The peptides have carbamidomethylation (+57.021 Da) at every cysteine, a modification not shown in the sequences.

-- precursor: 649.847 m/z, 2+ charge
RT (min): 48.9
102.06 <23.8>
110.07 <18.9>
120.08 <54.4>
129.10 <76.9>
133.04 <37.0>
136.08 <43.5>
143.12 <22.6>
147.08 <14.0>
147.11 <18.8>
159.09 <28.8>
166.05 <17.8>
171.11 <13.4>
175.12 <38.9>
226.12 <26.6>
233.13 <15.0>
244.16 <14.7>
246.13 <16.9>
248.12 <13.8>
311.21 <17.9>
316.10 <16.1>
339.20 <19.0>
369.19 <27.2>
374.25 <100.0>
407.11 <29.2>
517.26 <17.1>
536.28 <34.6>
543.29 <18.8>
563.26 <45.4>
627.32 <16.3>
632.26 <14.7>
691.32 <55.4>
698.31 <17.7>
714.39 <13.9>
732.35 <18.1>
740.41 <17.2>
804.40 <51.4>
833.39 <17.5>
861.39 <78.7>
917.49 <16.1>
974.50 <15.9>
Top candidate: GVGPALIQGPM[Oxidation]SR [confident, 99%]
Modified residues: oxidation on M11; Theoretical neutral mass: 1297.6813 Da; Cleavages seen: 6 of 12; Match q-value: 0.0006; Protein: Mitochondrial carrier protein (Esi_0132_0023, D8LEK6); Position in protein: 77-89; Protein's organism: Ectocarpus siliculosus; Order taken from the database: G1-G3, P4-A5, G9-S12
Matched peaks: a2 = 129.10, y1 = 175.12, GPA internal = 226.12, GPAL internal = 339.20, y10++ = 543.29, y5 = 563.26, y6-CH4SO = 627.32, y6 = 691.32, y7-CH4SO = 740.41, y7 = 804.40, y8 = 917.49

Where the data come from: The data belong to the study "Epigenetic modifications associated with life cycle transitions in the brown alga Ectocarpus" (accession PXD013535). The sample was prepared from Ectocarpus siliculosus. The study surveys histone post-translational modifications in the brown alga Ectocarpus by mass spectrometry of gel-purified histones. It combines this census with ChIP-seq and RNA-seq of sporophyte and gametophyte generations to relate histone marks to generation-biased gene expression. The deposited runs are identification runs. Experimental condition: strain: Ec32; material: histones from isolated nuclei; extract: acid-extracted histones, SDS-PAGE gel band, protease digest. Proteolytic enzyme: trypsin. Measured on Q Exactive HF-X (HCD).